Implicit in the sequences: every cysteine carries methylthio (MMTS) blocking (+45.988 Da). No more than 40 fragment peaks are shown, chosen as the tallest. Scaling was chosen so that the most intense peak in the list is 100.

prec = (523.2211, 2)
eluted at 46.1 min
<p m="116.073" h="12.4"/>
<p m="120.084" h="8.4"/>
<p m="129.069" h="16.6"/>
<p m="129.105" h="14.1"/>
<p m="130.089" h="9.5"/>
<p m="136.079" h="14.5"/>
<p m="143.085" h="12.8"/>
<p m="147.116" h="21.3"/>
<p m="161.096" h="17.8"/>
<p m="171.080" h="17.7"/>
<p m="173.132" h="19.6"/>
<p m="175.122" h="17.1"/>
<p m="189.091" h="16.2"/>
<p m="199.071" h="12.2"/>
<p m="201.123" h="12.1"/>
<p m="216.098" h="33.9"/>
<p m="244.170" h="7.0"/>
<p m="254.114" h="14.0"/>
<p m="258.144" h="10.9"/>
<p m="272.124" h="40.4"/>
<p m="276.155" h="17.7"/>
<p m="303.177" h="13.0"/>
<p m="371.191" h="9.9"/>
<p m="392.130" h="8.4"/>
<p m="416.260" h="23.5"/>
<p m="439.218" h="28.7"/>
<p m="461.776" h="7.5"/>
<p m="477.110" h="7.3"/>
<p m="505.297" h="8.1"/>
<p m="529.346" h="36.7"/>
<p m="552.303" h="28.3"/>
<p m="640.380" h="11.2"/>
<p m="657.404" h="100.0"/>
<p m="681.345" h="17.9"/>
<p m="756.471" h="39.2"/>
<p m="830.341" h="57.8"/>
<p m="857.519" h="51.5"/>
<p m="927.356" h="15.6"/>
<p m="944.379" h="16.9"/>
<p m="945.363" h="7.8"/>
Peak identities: {"y_6": 830.341, "b_2": 216.098, "y_3": 439.218, "y_4": 552.303, "y_5": 681.345, "y_2": 276.155, "y_7": 944.379, "y_7-NH3": 927.356, "b_2-NH3": 199.071, "y_2-H2O": 258.144, "int(CEL)": 392.130, "b_4-NH3": 477.110}
Top hit: TNCELYEK (confidence 0.99)
Calculated monoisotopic mass: 1044.4256 Da
Explained intensity: 31%
Cleavages seen: 6 of 7
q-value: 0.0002
Source protein: Albumin (Alb, P02770)
Taxon: Rattus norvegicus

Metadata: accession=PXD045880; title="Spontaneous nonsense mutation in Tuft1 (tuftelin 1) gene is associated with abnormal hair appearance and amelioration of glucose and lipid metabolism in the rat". The sample was obtained from Rattus norvegicus. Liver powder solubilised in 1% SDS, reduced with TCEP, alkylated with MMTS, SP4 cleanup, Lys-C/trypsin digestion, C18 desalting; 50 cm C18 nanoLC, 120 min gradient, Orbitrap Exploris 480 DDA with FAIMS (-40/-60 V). For digestion, trypsin was used. MS instrument: Orbitrap Exploris 480 | fragmentation: HCD.